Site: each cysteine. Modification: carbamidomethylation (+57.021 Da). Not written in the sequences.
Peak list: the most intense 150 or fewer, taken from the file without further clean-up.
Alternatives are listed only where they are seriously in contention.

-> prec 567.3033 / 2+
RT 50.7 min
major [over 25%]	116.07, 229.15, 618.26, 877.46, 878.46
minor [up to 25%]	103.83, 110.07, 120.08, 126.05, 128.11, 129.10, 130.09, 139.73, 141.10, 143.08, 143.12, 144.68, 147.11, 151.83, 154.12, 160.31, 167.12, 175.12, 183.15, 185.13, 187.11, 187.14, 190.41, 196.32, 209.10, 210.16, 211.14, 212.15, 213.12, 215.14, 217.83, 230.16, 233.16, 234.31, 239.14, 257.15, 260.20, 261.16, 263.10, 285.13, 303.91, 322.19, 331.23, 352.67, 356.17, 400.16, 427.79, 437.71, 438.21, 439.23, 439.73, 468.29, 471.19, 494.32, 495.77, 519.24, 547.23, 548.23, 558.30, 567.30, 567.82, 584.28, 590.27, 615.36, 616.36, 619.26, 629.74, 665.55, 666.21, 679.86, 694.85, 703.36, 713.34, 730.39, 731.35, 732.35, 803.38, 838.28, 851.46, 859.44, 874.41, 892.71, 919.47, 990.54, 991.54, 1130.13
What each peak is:
y1 +K: 147.11
y2 +I: 260.20
y3 +A: 331.23
y4 +H: 468.29
y5 +F: 615.36
y6 +D: 730.39
y7 +F: 877.46
y7²⁺: 439.23
y8 +I: 990.54
y8²⁺: 495.77
b2 +[Acetyl]-TI: 257.15
b6: 803.38
b7 +A: 874.41
b7²⁺: 437.71
y1-H2O: 129.10
y1-NH3: 130.09
y7-H2O: 859.44
b2-H2O: 239.14
a1: 116.07
a2: 229.15
precursor-H2O²⁺: 558.30
internal AI: 185.13
internal HA: 209.10
internal IF-CO: 233.16
internal IF: 261.16
internal FD: 263.10
internal FH: 285.13
internal HAI: 322.19
internal FHA: 356.17
internal DFH: 400.16
internal DFHA: 471.19
internal FDFH: 547.23
H immonium: 110.07
F immonium: 120.08
a2 M+1: 230.16
b7²⁺ M+1: 438.21
y7²⁺ M+1: 439.73
internal FDFH M+1: 548.23
y5 M+1: 616.36
y7 M+1: 878.46
y8 M+1: 991.54
Proposed peptide: [Acetyl]-TIFDFHAIK - 99%
Calculated monoisotopic mass: 1132.5917 Da
Error: +0.3 ppm
Intensity explained: 72%
Neutral mass: 1132.592 Da
Order taken from the database: none

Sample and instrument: The sample originates from Homo sapiens. The digestion used trypsin. Ion dissociation was performed by HCD.